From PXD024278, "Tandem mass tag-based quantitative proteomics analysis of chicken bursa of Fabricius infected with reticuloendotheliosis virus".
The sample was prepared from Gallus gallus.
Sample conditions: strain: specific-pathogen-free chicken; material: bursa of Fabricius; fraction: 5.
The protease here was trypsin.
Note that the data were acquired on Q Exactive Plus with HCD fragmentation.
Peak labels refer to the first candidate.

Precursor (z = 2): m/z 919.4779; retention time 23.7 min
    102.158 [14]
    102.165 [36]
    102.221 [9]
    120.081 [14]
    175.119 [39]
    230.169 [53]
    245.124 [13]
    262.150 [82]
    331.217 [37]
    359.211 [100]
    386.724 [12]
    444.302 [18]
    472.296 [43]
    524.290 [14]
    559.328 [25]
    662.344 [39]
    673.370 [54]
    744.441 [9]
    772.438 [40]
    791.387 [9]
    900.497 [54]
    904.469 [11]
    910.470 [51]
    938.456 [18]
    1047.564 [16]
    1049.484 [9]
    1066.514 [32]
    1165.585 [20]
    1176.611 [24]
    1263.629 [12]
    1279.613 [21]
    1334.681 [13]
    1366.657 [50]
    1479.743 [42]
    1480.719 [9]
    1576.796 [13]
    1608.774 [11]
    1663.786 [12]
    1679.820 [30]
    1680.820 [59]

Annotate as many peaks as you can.
175.12 [y1 +R], 262.15 [y2 +S], 662.34 [y6], 791.39 [y7 +E], 938.46 [y8 +F], 1066.51 [y9 +Q], 1165.59 [y10 +V], 1279.61 [y11 +N], 1366.66 [y12 +S], 1479.74 [y13 +I], 359.21 [b1 +[TMT6plex]-E], 472.30 [b2 +I], 559.33 [b3 +S], 673.37 [b4 +N], 772.44 [b5 +V], 900.50 [b6 +Q], 1047.56 [b7 +F], 1176.61 [b8 +E], 1263.63 [b9 +S], 1334.68 [b10 +A], 1576.80 [b12 +IE], 245.12 [y2-NH3], 1049.48 [y9-NH3], 331.22 [a1], 444.30 [a2], 744.44 [a5], 910.47 [p-H2O++], 120.08 [Imm-F], 230.17 [whole tag]

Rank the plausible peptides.
[TMT6plex]-EISNVQFESAIESR - 0.99

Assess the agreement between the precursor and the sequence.
Against the calculated m/z of 919.4783, the error is -0.4 ppm.

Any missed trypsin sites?
Missed sites: 0.

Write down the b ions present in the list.
b1, b2, b3, b4, b5, b6, b7, b8, b9, b10 and b12.